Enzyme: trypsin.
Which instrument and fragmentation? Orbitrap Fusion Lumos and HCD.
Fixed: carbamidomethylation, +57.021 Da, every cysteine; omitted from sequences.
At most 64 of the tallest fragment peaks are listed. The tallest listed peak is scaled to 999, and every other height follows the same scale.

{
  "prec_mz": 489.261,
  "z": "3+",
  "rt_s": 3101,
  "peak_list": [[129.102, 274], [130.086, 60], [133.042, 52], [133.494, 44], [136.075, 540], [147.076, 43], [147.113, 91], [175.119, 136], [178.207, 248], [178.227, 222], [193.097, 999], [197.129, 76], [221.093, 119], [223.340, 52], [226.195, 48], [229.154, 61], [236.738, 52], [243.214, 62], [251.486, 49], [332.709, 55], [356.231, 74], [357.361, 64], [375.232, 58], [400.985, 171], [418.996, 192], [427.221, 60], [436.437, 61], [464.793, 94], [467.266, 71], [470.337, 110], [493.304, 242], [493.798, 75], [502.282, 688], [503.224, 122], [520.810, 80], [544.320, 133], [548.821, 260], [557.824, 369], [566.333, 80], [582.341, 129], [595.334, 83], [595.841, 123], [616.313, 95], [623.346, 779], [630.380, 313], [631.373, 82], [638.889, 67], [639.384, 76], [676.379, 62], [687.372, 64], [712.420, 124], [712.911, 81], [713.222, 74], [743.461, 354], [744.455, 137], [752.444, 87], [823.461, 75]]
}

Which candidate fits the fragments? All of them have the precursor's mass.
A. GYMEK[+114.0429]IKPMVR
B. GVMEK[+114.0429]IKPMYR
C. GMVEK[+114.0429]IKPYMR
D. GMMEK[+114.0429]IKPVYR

(A)
b and y ion matches: 8 for A, 1 for B, 1 for C and 1 for D.

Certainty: very strong
Marked peaks:
- 136.08: imm. Y
- 175.12: y1+
- 193.10: a2+
- 221.09: b2+
- 356.23: int(K[+114.0429]I)
- 493.30: y7++
- 502.28: y4+
- 548.82: y8-H2O++
- 557.82: y8++
- 616.31: int(MEK[+114.0429]I)
- 623.35: y9++
- 630.38: y5+
- 743.46: y6+